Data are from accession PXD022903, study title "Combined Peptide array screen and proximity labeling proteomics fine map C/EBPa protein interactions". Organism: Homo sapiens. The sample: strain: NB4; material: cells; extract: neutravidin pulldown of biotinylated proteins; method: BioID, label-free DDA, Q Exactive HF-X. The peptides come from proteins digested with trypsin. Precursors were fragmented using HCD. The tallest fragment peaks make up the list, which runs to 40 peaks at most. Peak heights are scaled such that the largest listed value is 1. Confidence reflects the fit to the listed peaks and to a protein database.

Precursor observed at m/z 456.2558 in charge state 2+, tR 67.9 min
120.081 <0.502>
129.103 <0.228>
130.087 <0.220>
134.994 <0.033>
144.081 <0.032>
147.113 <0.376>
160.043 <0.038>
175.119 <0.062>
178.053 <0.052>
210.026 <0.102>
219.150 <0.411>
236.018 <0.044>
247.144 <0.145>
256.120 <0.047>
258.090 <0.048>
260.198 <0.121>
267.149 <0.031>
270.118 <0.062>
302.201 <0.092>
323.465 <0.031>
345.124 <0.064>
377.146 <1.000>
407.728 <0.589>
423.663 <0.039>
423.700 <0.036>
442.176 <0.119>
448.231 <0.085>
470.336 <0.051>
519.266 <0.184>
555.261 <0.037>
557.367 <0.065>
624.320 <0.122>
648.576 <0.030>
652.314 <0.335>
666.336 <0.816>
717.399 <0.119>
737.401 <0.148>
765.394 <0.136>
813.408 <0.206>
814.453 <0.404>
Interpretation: PPC(+57.02)SPLLK
Estimated confidence: firm
Theoretical neutral mass: 910.4946 Da
Precursor error: +2.7 ppm
Protein: CCAAT/enhancer-binding protein epsilon (CEBPE, Q15744)
Protein positions: 178-185
Measured neutral mass: 910.497 Da
Order taken from the database: P5-L6
Interpreted peaks: 147.113 -> y1; 260.198 -> y2; 470.336 -> y4; 557.367 -> y5; 717.399 -> y6; 814.453 -> y7; 407.728 -> y7++; 442.176 -> b4; 652.314 -> b6; 765.394 -> b7; 129.103 -> y1-H2O; 130.087 -> y1-NH3; 624.320 -> a6; 737.401 -> a7; 345.124 -> int. PC(+57.02)S; 555.261 -> int. PC(+57.02)SPL